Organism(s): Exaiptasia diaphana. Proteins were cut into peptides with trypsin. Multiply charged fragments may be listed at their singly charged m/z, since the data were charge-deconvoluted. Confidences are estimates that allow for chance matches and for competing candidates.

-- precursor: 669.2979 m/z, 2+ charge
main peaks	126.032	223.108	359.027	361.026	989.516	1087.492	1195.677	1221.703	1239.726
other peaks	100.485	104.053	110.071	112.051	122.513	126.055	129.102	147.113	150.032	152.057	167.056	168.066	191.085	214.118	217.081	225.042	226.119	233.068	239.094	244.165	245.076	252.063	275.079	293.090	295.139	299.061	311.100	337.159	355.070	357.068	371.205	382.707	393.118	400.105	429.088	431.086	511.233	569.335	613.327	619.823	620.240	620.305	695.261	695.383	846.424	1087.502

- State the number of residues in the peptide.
  A total of 11 residues.

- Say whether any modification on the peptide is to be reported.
  Yes. Modification list: phosphorylation on S5.

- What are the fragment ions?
  1087.492 [y9+]; 989.516 [y9-H3PO4+]; 223.108 [a2+]; 129.102 [y1-H2O+]; 695.383 [y6+]; 620.305 [precursor-H3PO4++]; 147.113 [y1+]; 371.205 [y3+]; 382.707 [y7-H3PO4++]; 110.071 [H immonium]; 393.118 [internal-PQS[Phospho]]

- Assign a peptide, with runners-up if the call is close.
  1) SYPQS[Phospho]PQVSHK (0.98)